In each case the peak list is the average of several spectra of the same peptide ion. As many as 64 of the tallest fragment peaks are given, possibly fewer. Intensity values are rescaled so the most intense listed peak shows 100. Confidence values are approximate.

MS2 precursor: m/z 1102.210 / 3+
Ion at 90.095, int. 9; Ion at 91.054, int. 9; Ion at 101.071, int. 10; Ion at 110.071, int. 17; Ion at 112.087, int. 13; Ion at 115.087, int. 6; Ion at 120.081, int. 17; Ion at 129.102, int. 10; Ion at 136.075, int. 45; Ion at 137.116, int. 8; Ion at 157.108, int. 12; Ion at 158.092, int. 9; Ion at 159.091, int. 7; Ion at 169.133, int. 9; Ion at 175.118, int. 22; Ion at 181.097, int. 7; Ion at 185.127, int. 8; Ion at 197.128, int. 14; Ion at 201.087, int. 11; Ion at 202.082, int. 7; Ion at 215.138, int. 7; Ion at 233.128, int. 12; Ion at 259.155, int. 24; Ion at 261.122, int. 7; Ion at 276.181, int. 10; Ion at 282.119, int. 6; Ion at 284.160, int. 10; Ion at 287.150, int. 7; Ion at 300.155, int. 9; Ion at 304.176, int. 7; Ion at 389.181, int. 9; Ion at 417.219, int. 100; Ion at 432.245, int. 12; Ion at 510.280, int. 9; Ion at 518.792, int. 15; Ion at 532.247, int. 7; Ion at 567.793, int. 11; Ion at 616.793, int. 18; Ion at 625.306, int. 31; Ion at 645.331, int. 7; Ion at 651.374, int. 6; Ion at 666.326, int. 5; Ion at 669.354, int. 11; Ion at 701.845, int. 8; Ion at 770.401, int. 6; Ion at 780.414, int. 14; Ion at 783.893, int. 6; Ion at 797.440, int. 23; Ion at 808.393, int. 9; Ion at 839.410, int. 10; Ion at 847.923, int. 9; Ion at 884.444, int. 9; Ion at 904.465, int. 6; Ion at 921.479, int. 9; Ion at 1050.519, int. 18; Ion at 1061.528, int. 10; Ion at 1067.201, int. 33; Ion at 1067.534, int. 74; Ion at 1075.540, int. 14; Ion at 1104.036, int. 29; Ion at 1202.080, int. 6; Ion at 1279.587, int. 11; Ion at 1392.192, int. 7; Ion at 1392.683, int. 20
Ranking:
1. RFPLHEM[Carbamidomethyl]RDDVAFQIINDELYLDGNAR	0.65
2. RFPLHEMRDD[Carbamidomethyl]VAFQIINDELYLDGNAR	0.10
3. RFPLHEMRD[Carbamidomethyl]DVAFQIINDELYLDGNAR	0.10
4. none of these	0.15
The site of the modification is ambiguous.
Marked peaks for the leading candidate:
101.071 → imm. Q
110.071 → imm. H
112.087 → imm. R-NH3
120.081 → imm. F
136.075 → imm. Y
157.108 → y1-H2O
158.092 → y1-NH3
175.118 → y1
276.181 → a2
287.150 → b2-NH3
304.176 → b2
417.219 → y4
532.247 → y5
645.331 → y6
651.374 → b5
780.414 → b6
808.393 → y7
921.479 → y8
1050.519 → y9
1061.528 → b17-H2O(2+)
1279.587 → y11
1392.683 → y12

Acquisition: Sample species: Escherichia coli. The experiment used HCD for fragmentation.